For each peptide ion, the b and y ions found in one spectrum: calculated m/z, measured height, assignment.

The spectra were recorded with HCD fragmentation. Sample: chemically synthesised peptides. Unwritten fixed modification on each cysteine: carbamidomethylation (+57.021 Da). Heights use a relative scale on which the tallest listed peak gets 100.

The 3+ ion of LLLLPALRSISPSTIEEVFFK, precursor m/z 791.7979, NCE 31
147.113: 14 y(1)
227.175: 100 b(2)
294.181: 17 y(2)
340.259: 80 b(3)
441.250: 17 y(3)
453.344: 21 b(4)
540.318: 7 y(4)
598.814: 4 y(10)^2+
669.361: 4 y(5)
912.499: 3 y(16)^2+
961.025: 68 y(17)^2+
1012.535: 3 y(8)
1017.567: 27 y(18)^2+
1074.109: 39 y(19)^2+
1099.567: 3 y(9)
1130.651: 5 y(20)^2+
1177.767: 2 b(11)
1196.620: 4 y(10)

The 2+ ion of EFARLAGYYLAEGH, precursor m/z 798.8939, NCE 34
156.077: 100 y(1)
213.098: 75 y(2)
277.118: 2 b(2)
342.141: 19 y(3)
413.178: 19 y(4)
454.735: 3 b(8)^2+
504.257: 6 b(4)
526.262: 5 y(5)
536.267: 3 b(9)^2+
592.809: 1 b(10)^2+
617.341: 2 b(5)
628.327: 1 b(11)^2+
660.838: 1 y(12)^2+
688.378: 3 b(6)
689.325: 3 y(6)
734.373: 1 y(13)^2+
745.399: 5 b(7)
908.462: 18 b(8)
980.447: 2 y(9)
1071.526: 24 b(9)
1093.531: 1 y(10)
1184.610: 13 b(10)
1255.647: 13 b(11)
1320.670: 1 y(12)
1384.690: 20 b(12)
1441.711: 20 b(13)

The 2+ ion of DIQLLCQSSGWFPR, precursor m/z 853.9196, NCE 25
175.119: 4 y(1)
229.118: 15 b(2)
272.172: 41 y(2)
357.177: 59 b(3)
419.240: 37 y(3)
470.261: 57 b(4)
562.751: 4 y(9)^2+
583.345: 22 b(5)
605.319: 5 y(4)
619.293: 1 y(10)^2+
662.341: 14 y(5)
675.835: 3 y(11)^2+
743.376: 9 b(6)
749.373: 16 y(6)
836.405: 31 y(7)
871.434: 5 b(7)
958.466: 5 b(8)
964.464: 34 y(8)
1124.494: 100 y(9)
1237.578: 47 y(10)
1288.599: 8 b(11)
1350.662: 26 y(11)
1435.667: 7 b(12)
1478.721: 3 y(12)

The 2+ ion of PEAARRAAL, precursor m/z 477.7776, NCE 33
132.102: 6 y(1)
203.139: 4 y(2)
227.103: 29 b(2)
298.140: 8 b(3)
329.211: 2 y(6)^2+
341.193: 16 b(6)^2+
364.730: 100 y(7)^2+
376.712: 8 b(7)^2+
412.230: 20 b(8)^2+
429.251: 8 y(8)^2+
430.277: 6 y(4)
525.278: 3 b(5)
681.379: 2 b(6)
728.453: 6 y(7)
823.453: 3 b(8)
857.495: 6 y(8)

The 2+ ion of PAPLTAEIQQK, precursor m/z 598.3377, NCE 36
147.113: 7 y(1)
169.097: 46 b(2)
266.150: 8 b(3)
275.171: 15 y(2)
379.234: 3 b(4)
403.230: 17 y(3)
480.282: 1 b(5)
514.293: 21 y(9)^2+
516.314: 27 y(4)
549.811: 2 y(10)^2+
551.319: 1 b(6)
645.357: 20 y(5)
680.361: 4 b(7)
716.394: 33 y(6)
793.445: 1 b(8)
817.441: 100 y(7)
930.525: 34 y(8)
1027.578: 30 y(9)
1098.615: 5 y(10)

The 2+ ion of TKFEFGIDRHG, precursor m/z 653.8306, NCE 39
213.098: 41 y(2)
230.150: 58 b(2)
369.199: 60 y(3)
377.218: 26 b(3)
401.204: 11 y(7)^2+
484.226: 11 y(4)
597.310: 14 y(5)
653.329: 22 b(5)
654.332: 100 y(6)
801.400: 84 y(7)
930.443: 63 y(8)
1077.511: 97 y(9)

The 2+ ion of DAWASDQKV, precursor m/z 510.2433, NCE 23
118.086: 4 y(1)
187.071: 20 b(2)
246.181: 9 y(2)
373.151: 39 b(3)
374.240: 9 y(3)
417.211: 71 y(7)^2+
444.188: 21 b(4)
451.704: 2 b(8)^2+
452.730: 2 y(8)^2+
489.267: 8 y(4)
531.220: 3 b(5)
576.299: 55 y(5)
646.247: 2 b(6)
647.336: 100 y(6)
774.305: 3 b(7)
833.415: 38 y(7)
902.400: 3 b(8)

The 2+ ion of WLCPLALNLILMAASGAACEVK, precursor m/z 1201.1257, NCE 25
147.113: 5 y(1)
246.181: 5 y(2)
300.171: 24 b(2)
375.224: 2 y(3)
460.201: 62 b(3)
535.254: 10 y(4)
606.292: 13 y(5)
670.338: 13 b(5)
677.329: 7 y(6)
734.350: 25 y(7)
741.375: 31 b(6)
821.382: 39 y(8)
854.459: 29 b(7)
892.419: 54 y(9)
963.456: 60 y(10)
968.502: 9 b(8)
971.529: 45 y(19)^2+
1051.544: 64 y(20)^2+
1081.586: 33 b(9)
1094.497: 63 y(11)
1108.086: 3 y(21)^2+
1194.670: 24 b(10)
1207.581: 100 y(12)
1307.754: 13 b(11)
1320.665: 59 y(13)
1433.749: 33 y(14)
1438.795: 9 b(12)
1509.832: 7 b(13)
1547.792: 61 y(15)
1580.869: 5 b(14)
1660.876: 51 y(16)
1731.913: 27 y(17)
1844.997: 4 y(18)
1942.050: 65 y(19)

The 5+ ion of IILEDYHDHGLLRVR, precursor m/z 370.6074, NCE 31
175.119: 57 y(1)
227.175: 13 b(2)
274.187: 5 y(2)
284.184: 6 y(7)^3+
357.243: 14 y(6)^2+
368.212: 39 y(9)^3+
422.567: 12 y(10)^3+
425.772: 100 y(7)^2+
460.909: 9 y(11)^3+
483.286: 41 y(8)^2+
503.923: 7 y(12)^3+
551.815: 31 y(9)^2+
633.347: 12 y(10)^2+
690.860: 12 y(11)^2+
713.478: 6 y(6)
755.381: 8 y(12)^2+
850.537: 8 y(7)

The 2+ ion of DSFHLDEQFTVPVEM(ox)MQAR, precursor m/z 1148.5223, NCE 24
175.119: 6 y(1)
487.194: 10 b(4)
600.278: 16 b(5)
715.305: 21 b(6)
844.347: 17 b(7)
972.406: 23 b(8)
973.959: 15 y(16)^2+
977.454: 100 y(8)
1047.493: 7 y(17)^2+
1076.523: 16 y(9)
1091.009: 9 y(18)^2+
1119.474: 18 b(9)
1177.570: 17 y(10)
1220.522: 9 b(10)
1319.590: 45 b(11)
1324.639: 16 y(11)
1452.697: 9 y(12)
1581.740: 7 y(13)
1696.767: 9 y(14)
1809.851: 11 y(15)

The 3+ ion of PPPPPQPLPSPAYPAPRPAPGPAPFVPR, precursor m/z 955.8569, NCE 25
195.113: 44 b(2)
272.172: 6 y(2)
292.166: 6 b(3)
614.330: 9 b(6)
763.933: 5 y(15)^2+
929.504: 8 b(18)^2+
929.510: 8 y(18)^2+
937.525: 4 y(9)
1021.552: 58 y(20)^2+
1105.604: 8 b(11)
1105.615: 8 y(11)
1126.621: 100 y(22)^2+
1239.176: 59 y(24)^2+
1287.703: 31 y(25)^2+
1336.229: 74 y(26)^2+
1339.704: 5 b(13)

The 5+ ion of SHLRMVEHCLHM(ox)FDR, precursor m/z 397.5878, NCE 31
175.119: 83 y(1)
219.111: 3 y(3)^2+
225.098: 59 b(2)
247.645: 18 b(4)^2+
290.146: 52 y(2)
292.628: 3 y(4)^2+
313.166: 17 b(5)^2+
330.836: 6 b(8)^3+
338.182: 6 b(3)
361.158: 15 y(5)^2+
362.700: 18 b(6)^2+
417.700: 5 y(6)^2+
427.221: 36 b(7)^2+
437.214: 100 y(3)
467.561: 11 b(11)^3+
494.283: 6 b(4)
495.751: 30 b(8)^2+
497.715: 11 y(7)^2+
575.766: 35 b(9)^2+
584.250: 14 y(4)
625.324: 10 b(5)
632.308: 10 b(10)^2+
721.309: 6 y(5)
724.392: 11 b(6)
853.435: 22 b(7)
990.494: 5 b(8)

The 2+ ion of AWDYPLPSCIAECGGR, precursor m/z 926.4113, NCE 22
258.124: 12 b(2)
289.162: 3 y(3)
373.151: 50 b(3)
449.193: 5 y(4)
536.214: 23 b(4)
553.740: 11 y(10)^2+
578.235: 4 y(5)
633.267: 8 b(5)
649.272: 7 y(6)
658.808: 51 y(12)^2+
740.340: 40 y(13)^2+
746.351: 28 b(6)
762.356: 3 y(7)
797.853: 13 y(14)^2+
890.893: 3 y(15)^2+
922.387: 3 y(8)
930.436: 1 b(8)
1009.419: 4 y(9)
1106.472: 86 y(10)
1203.550: 3 b(10)
1219.556: 9 y(11)
1274.587: 1 b(11)
1316.609: 100 y(12)
1403.630: 3 b(12)
1479.672: 6 y(13)
1594.699: 8 y(14)

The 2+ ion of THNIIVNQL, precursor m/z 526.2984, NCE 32
132.102: 9 y(1)
239.114: 40 b(2)
260.160: 7 y(2)
290.166: 7 b(5)^2+
339.700: 2 b(6)^2+
353.157: 41 b(3)
374.203: 6 y(3)
396.722: 1 b(7)^2+
460.751: 3 b(8)^2+
466.241: 100 b(4)
579.325: 92 b(5)
678.393: 38 b(6)
792.436: 11 b(7)
920.495: 5 b(8)